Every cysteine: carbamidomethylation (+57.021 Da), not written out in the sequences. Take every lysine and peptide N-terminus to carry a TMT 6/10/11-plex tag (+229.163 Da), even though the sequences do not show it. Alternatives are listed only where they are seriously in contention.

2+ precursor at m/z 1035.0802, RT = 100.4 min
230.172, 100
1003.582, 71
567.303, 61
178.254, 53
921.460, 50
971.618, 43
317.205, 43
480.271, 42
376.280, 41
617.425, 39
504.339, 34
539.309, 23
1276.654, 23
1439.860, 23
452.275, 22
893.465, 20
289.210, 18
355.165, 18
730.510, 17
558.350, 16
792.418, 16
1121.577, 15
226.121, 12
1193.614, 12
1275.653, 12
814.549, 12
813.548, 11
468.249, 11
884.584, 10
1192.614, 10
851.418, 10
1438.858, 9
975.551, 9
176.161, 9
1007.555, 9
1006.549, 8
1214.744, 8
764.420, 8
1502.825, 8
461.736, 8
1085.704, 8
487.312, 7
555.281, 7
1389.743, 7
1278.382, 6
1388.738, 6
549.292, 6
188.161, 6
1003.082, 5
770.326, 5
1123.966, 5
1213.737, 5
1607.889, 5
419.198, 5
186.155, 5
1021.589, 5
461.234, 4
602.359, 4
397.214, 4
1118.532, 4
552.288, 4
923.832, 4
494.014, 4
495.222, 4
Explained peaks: y1 at 376.280; y2 at 504.339; y3 at 617.425; y4 at 730.510; b1 at 317.205; b2 at 480.271; b3 at 567.303; b5 at 792.418; b6 at 921.460; b8 at 1121.577; b9 at 1192.614; y2-NH3 at 487.312; y5-CH4SO at 813.548; y6-CH4SO at 884.584; y7-CH4SO at 971.618; y11-CH4SO at 1438.858; b3-H2O at 549.292; b10-CH4SO at 1275.653; b11-CH4SO at 1388.738; a1 at 289.210; a2 at 452.275; a3 at 539.309; a5 at 764.420; a6 at 893.465; parent-CH4SO 2+ at 1003.082; PQ internal at 226.121; PQE internal at 355.165; ISAM(ox) internal at 419.198; PQEI internal at 468.249; PQEIS internal at 555.281; cleaved tag at 230.172; y5-CH4SO M+1 at 814.549; b9 M+1 at 1193.614; b11-CH4SO M+1 at 1389.743
Best hit: SYSPQEISAM(ox)ILQK
Probability: 99%
Other candidates: none found
Modifications: oxidation on M10
Error: +8.6 ppm
Matched intensity: 69%
Backbone bonds with an ion: 11 of 13
Protein match: Chaperone protein DnaK (dnaK, B8FUN4)
Precursor neutral mass: 2068.146 Da

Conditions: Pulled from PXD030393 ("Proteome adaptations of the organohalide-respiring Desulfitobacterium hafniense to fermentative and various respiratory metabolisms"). The biological source of the sample is Desulfitobacterium hafniense DCB-2. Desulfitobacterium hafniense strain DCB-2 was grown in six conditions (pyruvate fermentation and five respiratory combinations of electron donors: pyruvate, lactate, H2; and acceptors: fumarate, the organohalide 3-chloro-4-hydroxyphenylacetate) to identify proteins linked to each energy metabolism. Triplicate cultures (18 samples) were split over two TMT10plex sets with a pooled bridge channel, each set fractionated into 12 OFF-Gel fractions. The sample was digested using trypsin. The peptide ions were fragmented by HCD; the mass spectrometer was Orbitrap Fusion Lumos.